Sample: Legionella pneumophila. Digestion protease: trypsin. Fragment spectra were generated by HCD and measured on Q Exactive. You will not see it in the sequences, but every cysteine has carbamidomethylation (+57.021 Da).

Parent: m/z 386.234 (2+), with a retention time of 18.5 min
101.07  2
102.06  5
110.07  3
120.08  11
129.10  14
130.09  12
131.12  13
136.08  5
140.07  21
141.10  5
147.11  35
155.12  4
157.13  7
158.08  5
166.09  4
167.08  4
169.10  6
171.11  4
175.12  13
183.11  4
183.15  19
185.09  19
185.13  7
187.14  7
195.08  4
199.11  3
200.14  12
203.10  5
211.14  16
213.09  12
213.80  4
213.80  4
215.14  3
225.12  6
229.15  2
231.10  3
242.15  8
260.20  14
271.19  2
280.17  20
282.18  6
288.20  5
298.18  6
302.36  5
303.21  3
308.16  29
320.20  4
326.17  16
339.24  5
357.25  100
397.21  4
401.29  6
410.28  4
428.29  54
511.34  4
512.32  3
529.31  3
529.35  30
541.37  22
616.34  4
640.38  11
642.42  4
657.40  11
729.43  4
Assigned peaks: a1 (102.06), y1-H2O (129.10), y1-NH3 (130.09), int. AP-CO (141.10), y1 (147.11), int. LA-CO (157.13), int. AP (169.10), int. PL-CO (183.15), int. LA (185.13), int. TL-CO (187.14), a2 (203.10), int. PL (211.14), b2-H2O (213.09), int. TL (215.14), b2 (231.10), y2 (260.20), y5^2+ (271.19), int. LAP (282.18), b3-H2O (326.17), y3-H2O (339.24), y3 (357.25), b4-H2O (397.21), y4-H2O (410.28), y4 (428.29), y5 (541.37), y6 (642.42)
Candidate sequences:
  ETLAPLK: confident, 99%
Theoretical neutral mass: 770.4538 Da
Intensity explained: 56%
Bond coverage: 6 of 6
Observed mass: 770.453 Da
Termini: one end was not made by the enzyme